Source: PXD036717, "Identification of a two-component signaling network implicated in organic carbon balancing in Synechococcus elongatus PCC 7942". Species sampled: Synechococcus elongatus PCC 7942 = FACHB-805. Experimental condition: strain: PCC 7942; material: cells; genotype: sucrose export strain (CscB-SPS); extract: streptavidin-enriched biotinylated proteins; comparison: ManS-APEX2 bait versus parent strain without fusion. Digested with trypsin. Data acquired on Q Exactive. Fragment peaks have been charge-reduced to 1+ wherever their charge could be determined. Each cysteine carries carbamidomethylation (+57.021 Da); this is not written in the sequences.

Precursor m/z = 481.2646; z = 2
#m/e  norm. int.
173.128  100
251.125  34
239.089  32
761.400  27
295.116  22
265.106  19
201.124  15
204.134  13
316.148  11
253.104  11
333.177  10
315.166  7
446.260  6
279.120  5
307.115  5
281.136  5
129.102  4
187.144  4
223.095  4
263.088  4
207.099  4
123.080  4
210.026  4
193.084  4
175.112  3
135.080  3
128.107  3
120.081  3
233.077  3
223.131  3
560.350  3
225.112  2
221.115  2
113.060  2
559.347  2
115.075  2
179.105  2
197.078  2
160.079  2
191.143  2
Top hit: SLSDIIEGK 99%
Modifications: none | Error: +1.9 ppm | Explained intensity: 50% | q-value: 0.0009
Peak assignments: y2 (204.134); y3 (333.177); y4 (446.260); y5 (559.347); y7 (761.400); b2 (201.124); y1-18 (129.102); y3-18 (315.166); y3-17 (316.148); a2 (173.128)